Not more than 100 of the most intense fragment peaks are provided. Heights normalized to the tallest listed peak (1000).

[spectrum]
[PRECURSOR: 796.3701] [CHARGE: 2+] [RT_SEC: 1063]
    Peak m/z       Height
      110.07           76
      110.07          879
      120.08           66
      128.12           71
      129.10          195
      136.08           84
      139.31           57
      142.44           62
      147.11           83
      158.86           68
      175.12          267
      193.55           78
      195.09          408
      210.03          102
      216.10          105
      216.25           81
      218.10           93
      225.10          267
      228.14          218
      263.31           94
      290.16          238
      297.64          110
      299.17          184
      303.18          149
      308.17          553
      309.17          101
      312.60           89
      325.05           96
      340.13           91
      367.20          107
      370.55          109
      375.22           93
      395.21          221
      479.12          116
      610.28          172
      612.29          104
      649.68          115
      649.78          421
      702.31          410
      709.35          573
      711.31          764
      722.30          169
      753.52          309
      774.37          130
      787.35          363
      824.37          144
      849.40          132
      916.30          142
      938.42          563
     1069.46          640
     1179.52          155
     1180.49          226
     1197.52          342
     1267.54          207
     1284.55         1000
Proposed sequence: IGHSQMNDVC[Carbamidomethyl]FQR, 0.99
Modifications: carbamidomethylation on C10
Molecular formula: C65H102N22O21S2
From protein: Nucleoprotein (NP, A0A6G9JWQ2)
Protein positions: 199-211
Measured neutral mass: 1590.726 Da
Termini: one end was not made by the enzyme
Order taken from the database: I1-G2, C10-F11
Interpreted peaks: 175.12 = y(1), 303.18 = y(2), 610.28 = y(4), 709.35 = y(5), 824.37 = y(6), 938.42 = y(7), 1069.46 = y(8), 1197.52 = y(9), 1284.55 = y(10), 711.31 = y(11)^2, 308.17 = b(3), 395.21 = b(4), 1179.52 = y(9)-18, 1180.49 = y(9)-17, 1267.54 = y(10)-17, 702.31 = y(11)-18^2, 290.16 = b(3)-18, 787.35 = parent-18^2, 195.09 = GH internal, 216.10 = SQ internal, 225.10 = HS internal, 110.07 = Imm-H, 120.08 = Imm-F

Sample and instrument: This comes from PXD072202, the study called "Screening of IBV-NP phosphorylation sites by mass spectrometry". Species listed for the study: Influenza B virus and Influenza B virus (B/Yamanashi/61/2008). Sample conditions: strain: B/Yamanashi/61/2008; extract: in-gel tryptic digest. The peptides result from digestion with trypsin. The instrument was Q Exactive.